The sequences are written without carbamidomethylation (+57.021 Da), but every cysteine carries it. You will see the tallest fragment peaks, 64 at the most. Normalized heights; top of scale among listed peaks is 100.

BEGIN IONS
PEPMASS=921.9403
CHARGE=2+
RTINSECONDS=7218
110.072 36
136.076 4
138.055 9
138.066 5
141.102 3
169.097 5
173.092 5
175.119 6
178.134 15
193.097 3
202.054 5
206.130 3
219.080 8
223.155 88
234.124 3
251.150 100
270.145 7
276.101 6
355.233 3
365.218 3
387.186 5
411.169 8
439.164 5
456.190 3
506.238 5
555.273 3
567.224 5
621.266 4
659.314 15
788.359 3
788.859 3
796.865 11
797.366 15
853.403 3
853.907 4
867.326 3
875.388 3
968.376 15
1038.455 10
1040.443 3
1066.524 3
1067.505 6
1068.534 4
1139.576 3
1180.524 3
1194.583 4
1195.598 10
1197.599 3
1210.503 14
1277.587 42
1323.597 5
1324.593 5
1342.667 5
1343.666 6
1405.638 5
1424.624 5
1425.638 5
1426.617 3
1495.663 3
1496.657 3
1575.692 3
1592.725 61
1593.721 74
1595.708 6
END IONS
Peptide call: HLPATIGDYTDFYSSR, probability 99%
Modified residues: none
Elemental formula: C83H119N21O27
Calculated mass: 1841.8584 Da
Mass error: +4.1 ppm
Cleavages seen: 10 of 15
Protein: Fumarylacetoacetase (FAH, P16930)
Measured neutral mass: 1841.866 Da
Peak identities: y1 at 175.119, y5 at 659.314, y7 at 875.388, y8 at 1038.455, y10 at 1210.503, y11 at 1323.597, y12 at 1424.624, y13 at 1495.663, y14 at 1592.725, y14++ at 796.865, y15++ at 853.403, b2 at 251.150, y14-NH3 at 1575.692, y14-NH3++ at 788.359, a2 at 223.155, PA-CO internal at 141.102, PA internal at 169.097, AT internal at 173.092, PAT internal at 270.145, TIGD internal at 387.186, PATIGD internal at 555.273, H immonium at 110.072, Y immonium at 136.076, y14-NH3++ isotope at 788.859, y14++ isotope at 797.366, y15++ isotope at 853.907, y11 isotope at 1324.593, y12 isotope at 1425.638, y13 isotope at 1496.657, y14 isotope at 1593.721

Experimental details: This one is from Homo sapiens. The sample: method: Q Exactive, LC-MS/MS. The method of fragmentation was HCD.